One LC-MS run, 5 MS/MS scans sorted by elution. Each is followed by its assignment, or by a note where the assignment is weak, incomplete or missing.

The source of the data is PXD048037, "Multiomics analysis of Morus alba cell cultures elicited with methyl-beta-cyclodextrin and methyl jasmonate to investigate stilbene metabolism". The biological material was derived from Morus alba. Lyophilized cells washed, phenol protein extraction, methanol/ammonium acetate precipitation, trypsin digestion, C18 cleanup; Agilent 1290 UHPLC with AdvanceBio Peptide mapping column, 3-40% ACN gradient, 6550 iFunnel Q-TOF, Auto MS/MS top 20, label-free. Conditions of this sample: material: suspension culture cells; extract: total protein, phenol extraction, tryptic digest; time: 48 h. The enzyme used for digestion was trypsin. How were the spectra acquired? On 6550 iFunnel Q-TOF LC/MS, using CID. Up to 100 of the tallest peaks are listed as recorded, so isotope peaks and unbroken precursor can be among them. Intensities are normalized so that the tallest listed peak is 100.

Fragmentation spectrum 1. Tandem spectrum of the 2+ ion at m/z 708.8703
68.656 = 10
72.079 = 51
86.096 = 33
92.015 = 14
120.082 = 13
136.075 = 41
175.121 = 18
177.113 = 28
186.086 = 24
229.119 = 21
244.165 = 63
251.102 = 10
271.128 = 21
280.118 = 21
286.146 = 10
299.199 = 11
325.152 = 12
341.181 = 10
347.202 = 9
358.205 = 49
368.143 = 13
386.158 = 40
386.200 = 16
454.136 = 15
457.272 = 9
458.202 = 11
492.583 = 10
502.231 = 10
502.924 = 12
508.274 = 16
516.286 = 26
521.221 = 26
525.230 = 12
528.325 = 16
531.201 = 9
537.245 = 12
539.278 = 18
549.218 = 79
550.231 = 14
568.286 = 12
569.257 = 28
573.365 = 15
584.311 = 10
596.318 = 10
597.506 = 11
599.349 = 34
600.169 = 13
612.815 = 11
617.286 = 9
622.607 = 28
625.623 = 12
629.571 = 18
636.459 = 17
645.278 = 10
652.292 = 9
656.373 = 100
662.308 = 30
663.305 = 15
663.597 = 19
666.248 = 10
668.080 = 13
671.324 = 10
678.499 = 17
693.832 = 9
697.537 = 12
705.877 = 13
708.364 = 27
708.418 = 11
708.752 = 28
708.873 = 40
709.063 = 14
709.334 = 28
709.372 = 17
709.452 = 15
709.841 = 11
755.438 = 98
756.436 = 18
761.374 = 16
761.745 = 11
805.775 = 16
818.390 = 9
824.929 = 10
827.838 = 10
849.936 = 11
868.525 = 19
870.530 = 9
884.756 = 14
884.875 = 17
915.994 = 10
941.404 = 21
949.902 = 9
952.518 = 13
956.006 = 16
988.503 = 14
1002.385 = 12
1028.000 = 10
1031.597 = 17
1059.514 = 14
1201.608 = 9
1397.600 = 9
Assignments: [(656.373, "y7"), (755.438, "y8"), (549.218, "b4"), (244.165, "y2"), (72.079, "V immonium"), (358.205, "y3"), (136.075, "Y immonium"), (386.158, "b3"), (708.873, "precursor(2+)"), (599.349, "y6"), (86.096, "L/I immonium"), (662.308, "b5"), (521.221, "a4"), (186.086, "int AN"), (271.128, "b2"), (229.119, "int LD"), (868.525, "y9"), (756.436, "y8 13C"), (709.372, "precursor(2+) 13C"), (1031.597, "y10"), (528.325, "y5"), (761.374, "b6"), (988.503, "b9"), (1059.514, "b10"), (368.143, "b3-H2O"), (341.181, "y3-NH3"), (818.390, "b7"), (531.201, "b4-H2O")]
Candidate peptides:
  [+27.9949]-ELDYLVGAVANPK, 0.90
Theoretical neutral mass: 1415.7296 Da
Precursor error: -2.5 ppm
Precursor neutral mass: 1415.726 Da
Residues whose order the peaks leave open: E1-L2, P12-K13

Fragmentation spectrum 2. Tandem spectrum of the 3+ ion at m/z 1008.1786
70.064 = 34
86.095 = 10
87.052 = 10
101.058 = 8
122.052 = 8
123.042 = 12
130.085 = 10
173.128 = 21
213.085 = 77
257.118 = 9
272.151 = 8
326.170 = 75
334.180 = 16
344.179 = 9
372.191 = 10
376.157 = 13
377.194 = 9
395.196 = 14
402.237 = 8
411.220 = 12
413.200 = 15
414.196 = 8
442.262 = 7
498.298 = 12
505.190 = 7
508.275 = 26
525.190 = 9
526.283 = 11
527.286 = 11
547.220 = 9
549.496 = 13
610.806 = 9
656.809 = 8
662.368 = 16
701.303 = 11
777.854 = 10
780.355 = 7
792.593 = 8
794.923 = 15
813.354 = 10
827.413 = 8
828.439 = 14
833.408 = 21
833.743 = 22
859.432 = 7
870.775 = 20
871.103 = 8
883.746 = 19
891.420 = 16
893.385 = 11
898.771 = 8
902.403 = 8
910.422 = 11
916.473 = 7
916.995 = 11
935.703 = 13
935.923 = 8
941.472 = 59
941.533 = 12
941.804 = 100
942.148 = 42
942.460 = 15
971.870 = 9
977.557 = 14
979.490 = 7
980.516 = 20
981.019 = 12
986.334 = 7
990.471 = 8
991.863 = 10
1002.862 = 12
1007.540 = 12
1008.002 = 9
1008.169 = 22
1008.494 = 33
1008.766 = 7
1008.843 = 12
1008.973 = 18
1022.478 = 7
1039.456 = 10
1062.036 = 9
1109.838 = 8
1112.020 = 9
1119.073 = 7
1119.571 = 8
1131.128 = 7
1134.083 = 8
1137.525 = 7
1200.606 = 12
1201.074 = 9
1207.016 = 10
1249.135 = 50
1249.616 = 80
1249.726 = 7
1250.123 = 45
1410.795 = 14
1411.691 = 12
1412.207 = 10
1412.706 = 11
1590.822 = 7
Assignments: [(941.804, "y25(3+) 13C"), (326.170, "int LPD"), (941.472, "y25(3+)"), (1249.135, "y22(2+)"), (70.064, "P immonium"), (508.275, "b5-H2O"), (1008.169, "precursor(3+)"), (173.128, "a2"), (662.368, "y5"), (413.200, "b4"), (794.923, "y14(2+)"), (395.196, "b4-H2O"), (1411.691, "y25(2+)"), (1200.606, "y21(2+)"), (526.283, "b5"), (86.095, "L/I immonium"), (130.085, "y1-NH3"), (610.806, "y10(2+)"), (1119.571, "y20(2+) 13C"), (859.432, "y15(2+)"), (1119.073, "y20(2+)")]
Candidate peptides:
  SLPDLPYDYGALEPAISGEIMQLHHQK, 0.85
  anything else, 0.15
Theoretical neutral mass: 3021.4906 Da
Precursor error: +7.7 ppm
Precursor neutral mass: 3021.514 Da
Residues whose order the peaks leave open: S1-L2, P3-D4, D8-L12, P14-S17, G18-Q22, L23-K27

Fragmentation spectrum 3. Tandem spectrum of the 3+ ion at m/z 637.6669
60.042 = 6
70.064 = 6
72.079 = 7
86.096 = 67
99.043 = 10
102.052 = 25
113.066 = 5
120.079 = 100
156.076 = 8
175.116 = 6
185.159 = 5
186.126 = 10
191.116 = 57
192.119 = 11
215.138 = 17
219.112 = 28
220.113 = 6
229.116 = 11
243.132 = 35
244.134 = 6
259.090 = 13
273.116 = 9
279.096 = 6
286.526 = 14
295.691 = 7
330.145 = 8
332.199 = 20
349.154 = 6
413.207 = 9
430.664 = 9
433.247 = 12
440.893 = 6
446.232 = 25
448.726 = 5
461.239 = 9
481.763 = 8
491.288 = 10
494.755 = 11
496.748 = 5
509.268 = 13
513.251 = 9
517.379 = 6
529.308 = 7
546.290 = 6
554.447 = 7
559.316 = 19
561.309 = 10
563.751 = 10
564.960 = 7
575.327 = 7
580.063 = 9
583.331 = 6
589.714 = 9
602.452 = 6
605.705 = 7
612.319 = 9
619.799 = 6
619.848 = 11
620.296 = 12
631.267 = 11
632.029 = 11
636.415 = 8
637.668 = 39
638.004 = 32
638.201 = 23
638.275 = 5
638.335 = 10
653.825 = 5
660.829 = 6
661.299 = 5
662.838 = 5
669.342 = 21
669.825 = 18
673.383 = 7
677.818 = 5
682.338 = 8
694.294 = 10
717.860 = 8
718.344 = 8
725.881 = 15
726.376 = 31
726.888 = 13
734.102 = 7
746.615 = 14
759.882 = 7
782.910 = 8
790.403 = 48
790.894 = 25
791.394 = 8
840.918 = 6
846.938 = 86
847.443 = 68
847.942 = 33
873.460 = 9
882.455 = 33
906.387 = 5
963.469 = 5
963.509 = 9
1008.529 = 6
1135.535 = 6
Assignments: [(120.079, "F immonium"), (846.938, "y15(2+)"), (847.443, "y15(2+) 13C"), (86.096, "L/I immonium"), (191.116, "a2"), (790.403, "y14(2+)"), (637.668, "precursor(3+)"), (243.132, "int LE"), (847.942, "y15(2+) 13C2"), (882.455, "y16(2+)"), (638.004, "precursor(3+) 13C"), (219.112, "b2"), (446.232, "y4"), (669.342, "y12(2+)"), (332.199, "b3"), (559.316, "y5"), (215.138, "int IT"), (725.881, "y13(2+)"), (192.119, "a2 13C"), (638.335, "precursor(3+) 13C2"), (461.239, "b4"), (873.460, "y16-H2O(2+)"), (273.116, "y2-NH3"), (673.383, "b6"), (72.079, "V immonium"), (564.960, "y15(3+)"), (660.829, "y12-NH3(2+)"), (244.134, "int LE 13C"), (175.116, "y1"), (220.113, "b2 13C"), (1008.529, "b9"), (619.799, "y11(2+)")]
Candidate peptides:
  FALEIVEAITNEIGVDR with a sodium ion in place of a proton (+21.982 Da); the site is not settled, 0.90
Precursor neutral mass: 1909.979 Da

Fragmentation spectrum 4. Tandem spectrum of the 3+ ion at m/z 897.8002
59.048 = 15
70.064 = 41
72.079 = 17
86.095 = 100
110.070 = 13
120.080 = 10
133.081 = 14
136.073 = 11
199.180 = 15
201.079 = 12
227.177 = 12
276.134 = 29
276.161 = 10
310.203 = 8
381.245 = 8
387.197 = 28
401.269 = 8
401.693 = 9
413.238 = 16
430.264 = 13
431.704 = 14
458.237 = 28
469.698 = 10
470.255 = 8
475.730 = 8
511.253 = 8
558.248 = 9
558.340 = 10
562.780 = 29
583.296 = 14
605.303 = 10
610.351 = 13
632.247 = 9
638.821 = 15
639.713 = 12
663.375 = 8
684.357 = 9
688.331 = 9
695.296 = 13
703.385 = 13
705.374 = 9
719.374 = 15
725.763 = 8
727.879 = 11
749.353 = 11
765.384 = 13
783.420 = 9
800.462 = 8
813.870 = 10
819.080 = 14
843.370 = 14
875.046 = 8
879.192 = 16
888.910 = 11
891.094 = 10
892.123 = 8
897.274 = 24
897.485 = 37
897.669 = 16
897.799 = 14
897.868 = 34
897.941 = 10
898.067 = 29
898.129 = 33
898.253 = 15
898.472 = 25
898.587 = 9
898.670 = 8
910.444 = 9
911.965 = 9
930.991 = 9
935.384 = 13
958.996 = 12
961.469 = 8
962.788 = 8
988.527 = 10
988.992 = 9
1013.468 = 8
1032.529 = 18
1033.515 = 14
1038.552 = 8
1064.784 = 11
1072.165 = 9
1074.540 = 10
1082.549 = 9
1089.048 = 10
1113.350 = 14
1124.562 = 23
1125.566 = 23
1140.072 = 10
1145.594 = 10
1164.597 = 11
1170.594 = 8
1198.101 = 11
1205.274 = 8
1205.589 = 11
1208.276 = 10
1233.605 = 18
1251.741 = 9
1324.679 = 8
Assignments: no assignments
Candidate peptides: unassigned
Precursor neutral mass: 2690.379 Da

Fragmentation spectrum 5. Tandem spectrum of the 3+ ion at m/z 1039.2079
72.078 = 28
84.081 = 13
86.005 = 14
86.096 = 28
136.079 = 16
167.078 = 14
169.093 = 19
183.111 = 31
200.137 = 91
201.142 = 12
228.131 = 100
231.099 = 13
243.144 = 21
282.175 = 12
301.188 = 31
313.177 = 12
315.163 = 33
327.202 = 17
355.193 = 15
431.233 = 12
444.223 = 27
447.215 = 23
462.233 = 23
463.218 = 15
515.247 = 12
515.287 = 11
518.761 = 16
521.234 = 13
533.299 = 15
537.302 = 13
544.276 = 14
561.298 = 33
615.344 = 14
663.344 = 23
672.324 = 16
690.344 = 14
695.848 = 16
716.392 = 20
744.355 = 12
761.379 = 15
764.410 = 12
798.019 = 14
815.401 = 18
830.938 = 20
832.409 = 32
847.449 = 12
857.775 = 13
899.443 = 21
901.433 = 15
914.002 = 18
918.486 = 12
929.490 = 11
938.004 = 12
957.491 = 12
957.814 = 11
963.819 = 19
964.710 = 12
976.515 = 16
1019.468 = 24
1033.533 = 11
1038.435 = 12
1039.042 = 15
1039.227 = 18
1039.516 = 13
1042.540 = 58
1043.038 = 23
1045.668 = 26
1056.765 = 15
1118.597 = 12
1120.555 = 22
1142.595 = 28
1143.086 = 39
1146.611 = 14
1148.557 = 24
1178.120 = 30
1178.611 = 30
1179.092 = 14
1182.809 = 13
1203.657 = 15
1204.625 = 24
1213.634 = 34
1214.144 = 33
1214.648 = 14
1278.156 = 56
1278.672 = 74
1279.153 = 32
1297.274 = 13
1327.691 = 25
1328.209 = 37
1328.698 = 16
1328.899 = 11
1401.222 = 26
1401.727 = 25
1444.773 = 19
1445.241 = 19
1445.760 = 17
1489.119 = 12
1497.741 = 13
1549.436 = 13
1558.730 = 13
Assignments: [(228.131, "b2"), (200.137, "a2"), (1042.540, "y20(2+)"), (1278.156, "y25(2+)"), (1213.634, "y24(2+)"), (315.163, "b3"), (561.298, "b5"), (1214.144, "y24(2+) 13C"), (832.409, "b8"), (301.188, "y3"), (1178.120, "y23(2+)"), (72.078, "V immonium"), (86.096, "L/I immonium"), (1142.595, "y22(2+)"), (444.223, "b4-H2O"), (1401.222, "y27(2+)"), (1401.727, "y27(2+) 13C"), (1327.691, "y26(2+)"), (1204.625, "y24-H2O(2+)"), (462.233, "b4"), (663.344, "y6"), (1043.038, "y20(2+) 13C"), (815.401, "b8-NH3"), (672.324, "b6-H2O"), (136.079, "Y immonium"), (976.515, "y9"), (463.218, "int SFVE"), (761.379, "b7"), (901.433, "b9-H2O"), (1203.657, "y12"), (1214.648, "y24(2+) 13C2"), (690.344, "b6"), (544.276, "b5-NH3"), (1146.611, "y11"), (84.081, "K-NH3 immonium"), (201.142, "a2 13C"), (744.355, "b7-NH3"), (1033.533, "precursor-NH3(3+)")]
Candidate peptides:
  NLSFVEAASLPLALETAYGGLELAQFSPGK with a sodium ion in place of a proton (+21.982 Da) (unlocalised), 0.90
Precursor neutral mass: 3114.602 Da